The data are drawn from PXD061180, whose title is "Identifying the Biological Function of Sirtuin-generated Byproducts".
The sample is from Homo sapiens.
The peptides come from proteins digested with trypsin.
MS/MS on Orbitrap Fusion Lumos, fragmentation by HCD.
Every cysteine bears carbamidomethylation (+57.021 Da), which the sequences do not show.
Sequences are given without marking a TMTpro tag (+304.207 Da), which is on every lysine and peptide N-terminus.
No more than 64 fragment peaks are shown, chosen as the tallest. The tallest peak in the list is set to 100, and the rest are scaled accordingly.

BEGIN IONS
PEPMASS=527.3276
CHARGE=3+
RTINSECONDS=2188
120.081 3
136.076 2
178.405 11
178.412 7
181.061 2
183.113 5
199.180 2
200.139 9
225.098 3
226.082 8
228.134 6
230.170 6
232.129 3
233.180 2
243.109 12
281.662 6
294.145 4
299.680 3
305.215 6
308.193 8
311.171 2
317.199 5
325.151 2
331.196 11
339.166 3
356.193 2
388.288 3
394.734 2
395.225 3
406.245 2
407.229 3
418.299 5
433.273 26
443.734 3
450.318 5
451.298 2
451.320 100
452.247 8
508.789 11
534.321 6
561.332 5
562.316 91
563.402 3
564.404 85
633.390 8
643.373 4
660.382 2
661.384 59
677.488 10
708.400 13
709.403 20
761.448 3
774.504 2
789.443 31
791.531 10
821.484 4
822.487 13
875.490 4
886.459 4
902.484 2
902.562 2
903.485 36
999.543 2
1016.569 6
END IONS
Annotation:
y1+ +K 451.320
y2+ +I 564.404
y3+ +L 677.488
y4+ +N 791.531
b1+ +Q 433.273
b2+ +E 562.316
b3+ +V 661.384
b4+ +Q 789.443
b5+ +N 903.485
b6+ +L 1016.569
y4-NH3+ 774.504
y5-NH3+ 902.562
b3-H2O+ 643.373
b5-NH3+ 886.459
b6-NH3+ 999.543
a2+ 534.321
a3+ 633.390
a4+ 761.448
a5+ 875.490
internal-VQ-CO 200.139
internal-VQ 228.134
internal-QN 243.109
internal-QNL 356.193
tag ion 305.215
Interpretation: QEVQNLIK, 0.99
Modifications: only the fixed ones | Molecular formula: C58[13C]14H124N14[15N]4O20 | Theoretical neutral mass: 1578.9590 Da | Share of listed intensity explained: 72% | Cleavages seen: 7 of 7 | Species: Homo sapiens